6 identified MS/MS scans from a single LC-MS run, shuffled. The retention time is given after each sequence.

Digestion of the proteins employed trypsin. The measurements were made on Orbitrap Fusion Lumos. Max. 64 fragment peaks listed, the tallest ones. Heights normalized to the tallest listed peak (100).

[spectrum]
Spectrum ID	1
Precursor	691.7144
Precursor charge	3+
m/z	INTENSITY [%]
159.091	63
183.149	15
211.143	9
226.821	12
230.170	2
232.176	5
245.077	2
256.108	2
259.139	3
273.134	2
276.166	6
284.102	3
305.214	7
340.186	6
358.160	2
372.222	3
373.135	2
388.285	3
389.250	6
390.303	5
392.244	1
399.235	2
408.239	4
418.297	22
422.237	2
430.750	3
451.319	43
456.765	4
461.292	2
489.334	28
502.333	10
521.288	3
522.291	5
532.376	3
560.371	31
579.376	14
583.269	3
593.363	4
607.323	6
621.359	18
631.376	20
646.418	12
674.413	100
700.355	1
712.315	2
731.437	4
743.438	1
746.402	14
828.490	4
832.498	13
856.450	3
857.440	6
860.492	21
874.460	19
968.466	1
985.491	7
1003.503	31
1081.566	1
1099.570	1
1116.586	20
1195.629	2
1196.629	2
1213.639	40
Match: [TMTpro]-LAANWPLEQDELLTR
Confidence: confident, 99%
Peak assignments: 276.166 = y(2) | 389.250 = y(3) | 502.333 = y(4) | 631.376 = y(5) | 746.402 = y(6) | 874.460 = y(7) | 1003.503 = y(8) | 1116.586 = y(9) | 1213.639 = y(10) | 607.323 = y(10)^2 | 418.297 = b(1) | 489.334 = b(2) | 560.371 = b(3) | 674.413 = b(4) | 860.492 = b(5) | 259.139 = y(2)-NH3 | 372.222 = y(3)-NH3 | 856.450 = y(7)-H2O | 857.440 = y(7)-NH3 | 985.491 = y(8)-H2O | 1099.570 = y(9)-NH3 | 1195.629 = y(10)-H2O | 390.303 = a(1) | 532.376 = a(3) | 646.418 = a(4) | 832.498 = a(5) | 183.149 = int PL-CO | 211.143 = int PL | 245.077 = int DE | 340.186 = int PLE | 358.160 = int DEL | 373.135 = int EQD | 583.269 = int PLEQD | 712.315 = int PLEQDE | 159.091 = imm. W | 305.214 = tag ion | 1196.629 = y(10)-H2O isotope
Recorded at 84.8 min

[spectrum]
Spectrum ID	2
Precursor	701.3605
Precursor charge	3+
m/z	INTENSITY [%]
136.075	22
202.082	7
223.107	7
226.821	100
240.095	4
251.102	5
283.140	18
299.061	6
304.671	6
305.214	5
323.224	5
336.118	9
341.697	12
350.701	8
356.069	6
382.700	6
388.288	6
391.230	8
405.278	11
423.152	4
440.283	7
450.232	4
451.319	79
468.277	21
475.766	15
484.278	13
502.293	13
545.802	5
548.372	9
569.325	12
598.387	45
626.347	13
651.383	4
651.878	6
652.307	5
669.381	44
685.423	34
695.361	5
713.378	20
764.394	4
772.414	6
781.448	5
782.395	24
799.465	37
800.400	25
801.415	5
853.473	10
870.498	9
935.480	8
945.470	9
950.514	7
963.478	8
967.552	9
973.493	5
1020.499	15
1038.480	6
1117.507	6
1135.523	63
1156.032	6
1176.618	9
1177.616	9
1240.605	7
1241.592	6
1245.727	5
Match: [TMTpro]-YTGSSYGDPANSFK[TMTpro]
Confidence: confident, 99%
Peak assignments: 451.319 = y(1) | 598.387 = y(2) | 685.423 = y(3) | 799.465 = y(4) | 870.498 = y(5) | 967.552 = y(6) | 484.278 = y(6)^2 | 468.277 = b(1) | 569.325 = b(2) | 626.347 = b(3) | 713.378 = b(4) | 963.478 = b(6) | 1020.499 = b(7) | 1135.523 = b(8) | 781.448 = y(4)-H2O | 391.230 = y(4)-H2O^2 | 853.473 = y(5)-NH3 | 475.766 = y(6)-NH3^2 | 782.395 = b(5)-H2O | 945.470 = b(6)-H2O | 1117.507 = b(8)-H2O | 440.283 = a(1) | 935.480 = a(6) | 202.082 = int NS | 223.107 = int SY-CO | 251.102 = int SY | 283.140 = int PAN | 336.118 = int YGD | 423.152 = int SYGD | 136.075 = imm. Y | 305.214 = tag ion
Recorded at 60.4 min

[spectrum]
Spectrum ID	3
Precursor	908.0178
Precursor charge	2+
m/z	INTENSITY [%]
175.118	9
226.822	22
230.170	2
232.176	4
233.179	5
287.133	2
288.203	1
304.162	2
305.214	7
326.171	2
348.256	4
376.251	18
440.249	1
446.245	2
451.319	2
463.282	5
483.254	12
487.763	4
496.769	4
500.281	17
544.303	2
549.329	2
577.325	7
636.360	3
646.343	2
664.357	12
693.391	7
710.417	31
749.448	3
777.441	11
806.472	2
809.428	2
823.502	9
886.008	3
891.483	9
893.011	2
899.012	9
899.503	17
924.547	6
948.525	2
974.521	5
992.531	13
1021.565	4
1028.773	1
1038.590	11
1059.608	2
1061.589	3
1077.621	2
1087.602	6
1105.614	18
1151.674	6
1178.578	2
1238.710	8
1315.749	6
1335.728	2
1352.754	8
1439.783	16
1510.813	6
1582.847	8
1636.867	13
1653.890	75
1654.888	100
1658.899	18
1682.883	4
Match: [TMTpro]-ASNSINTLPLPVER
Confidence: confident, 99%
Peak assignments: 175.118 = y(1) | 304.162 = y(2) | 500.281 = y(4) | 710.417 = y(6) | 823.502 = y(7) | 924.547 = y(8) | 1038.590 = y(9) | 1151.674 = y(10) | 1238.710 = y(11) | 1352.754 = y(12) | 1439.783 = y(13) | 376.251 = b(1) | 463.282 = b(2) | 577.325 = b(3) | 664.357 = b(4) | 777.441 = b(5) | 891.483 = b(6) | 992.531 = b(7) | 1105.614 = b(8) | 1315.749 = b(10) | 287.133 = y(2)-NH3 | 483.254 = y(4)-NH3 | 693.391 = y(6)-NH3 | 806.472 = y(7)-NH3 | 1021.565 = y(9)-NH3 | 1335.728 = y(12)-NH3 | 646.343 = b(4)-H2O | 974.521 = b(7)-H2O | 1087.602 = b(8)-H2O | 348.256 = a(1) | 549.329 = a(3) | 636.360 = a(4) | 749.448 = a(5) | 1077.621 = a(8) | 899.012 = prec-H2O^2 | 899.503 = prec-NH3^2 | 326.171 = int PVE | 305.214 = tag ion
Recorded at 69.8 min

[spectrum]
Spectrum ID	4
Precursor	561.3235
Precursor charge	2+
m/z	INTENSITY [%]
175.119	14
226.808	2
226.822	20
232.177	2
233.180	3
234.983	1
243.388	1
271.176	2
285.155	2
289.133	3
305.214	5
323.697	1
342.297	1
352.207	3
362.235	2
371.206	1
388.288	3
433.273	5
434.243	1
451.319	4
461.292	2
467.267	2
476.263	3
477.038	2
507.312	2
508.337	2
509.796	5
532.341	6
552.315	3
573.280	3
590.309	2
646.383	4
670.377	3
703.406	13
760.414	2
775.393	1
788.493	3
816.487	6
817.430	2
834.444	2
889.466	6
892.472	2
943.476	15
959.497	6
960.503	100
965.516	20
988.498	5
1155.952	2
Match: [TMTpro]-GAVNGLMR
Confidence: confident, 99%
Peak assignments: 175.119 = y(1) | 476.263 = y(4) | 590.309 = y(5) | 760.414 = y(7) | 362.235 = b(1) | 433.273 = b(2) | 532.341 = b(3) | 646.383 = b(4) | 703.406 = b(5) | 816.487 = b(6) | 289.133 = y(2)-NH3 | 573.280 = y(5)-NH3 | 788.493 = a(6) | 552.315 = prec-H2O^2 | 285.155 = int AVN | 305.214 = tag ion
Recorded at 49.4 min

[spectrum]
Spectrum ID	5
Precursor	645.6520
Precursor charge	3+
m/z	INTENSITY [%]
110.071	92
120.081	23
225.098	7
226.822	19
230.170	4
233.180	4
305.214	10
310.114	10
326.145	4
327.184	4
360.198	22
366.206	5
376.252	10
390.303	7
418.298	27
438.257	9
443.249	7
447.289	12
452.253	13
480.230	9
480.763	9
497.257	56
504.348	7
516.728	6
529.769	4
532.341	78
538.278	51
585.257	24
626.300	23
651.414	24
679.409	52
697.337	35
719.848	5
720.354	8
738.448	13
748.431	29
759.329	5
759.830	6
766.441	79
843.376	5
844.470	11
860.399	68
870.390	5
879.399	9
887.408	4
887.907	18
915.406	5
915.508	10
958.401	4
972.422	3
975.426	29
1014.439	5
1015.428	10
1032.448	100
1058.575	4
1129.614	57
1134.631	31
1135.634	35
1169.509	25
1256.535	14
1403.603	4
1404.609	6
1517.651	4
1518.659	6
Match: [TMTpro]-LNFSHGDYAEHGQR
Confidence: confident, 99%
Peak assignments: 360.198 = y(3) | 497.257 = y(4) | 626.300 = y(5) | 697.337 = y(6) | 860.399 = y(7) | 975.426 = y(8) | 1032.448 = y(9) | 516.728 = y(9)^2 | 1169.509 = y(10) | 585.257 = y(10)^2 | 1256.535 = y(11) | 1403.603 = y(12) | 1517.651 = y(13) | 759.329 = y(13)^2 | 418.298 = b(1) | 532.341 = b(2) | 679.409 = b(3) | 766.441 = b(4) | 452.253 = b(5)^2 | 480.763 = b(6)^2 | 538.278 = b(7)^2 | 719.848 = b(10)^2 | 480.230 = y(4)-NH3 | 843.376 = y(7)-NH3 | 958.401 = y(8)-NH3 | 1014.439 = y(9)-H2O | 1015.428 = y(9)-NH3 | 748.431 = b(4)-H2O | 443.249 = b(5)-H2O^2 | 529.769 = b(7)-NH3^2 | 390.303 = a(1) | 504.348 = a(2) | 651.414 = a(3) | 738.448 = a(4) | 225.098 = int SH | 310.114 = int HGD | 110.071 = imm. H | 120.081 = imm. F | 305.214 = tag ion | 720.354 = b(10)^2 isotope | 759.830 = y(13)^2 isotope | 1404.609 = y(12) isotope | 1518.659 = y(13) isotope
Recorded at 43.9 min

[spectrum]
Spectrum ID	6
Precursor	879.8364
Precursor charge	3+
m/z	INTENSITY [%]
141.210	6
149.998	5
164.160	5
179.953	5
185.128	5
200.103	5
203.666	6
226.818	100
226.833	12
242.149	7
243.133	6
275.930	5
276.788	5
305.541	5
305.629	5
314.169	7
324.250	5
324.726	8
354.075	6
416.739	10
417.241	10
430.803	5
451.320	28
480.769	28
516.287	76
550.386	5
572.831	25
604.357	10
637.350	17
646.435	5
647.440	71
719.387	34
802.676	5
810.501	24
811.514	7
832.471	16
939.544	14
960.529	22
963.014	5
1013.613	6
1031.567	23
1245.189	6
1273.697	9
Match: [TMTpro]-EGIDLQALELALQEYPVK[TMTpro]
Confidence: confident, 99%
Peak assignments: 451.320 = y(1) | 550.386 = y(2) | 647.440 = y(3) | 810.501 = y(4) | 939.544 = y(5) | 604.357 = b(3) | 719.387 = b(4) | 832.471 = b(5) | 960.529 = b(6) | 1031.567 = b(7) | 1273.697 = b(9) | 314.169 = int ALE
Recorded at 92.2 min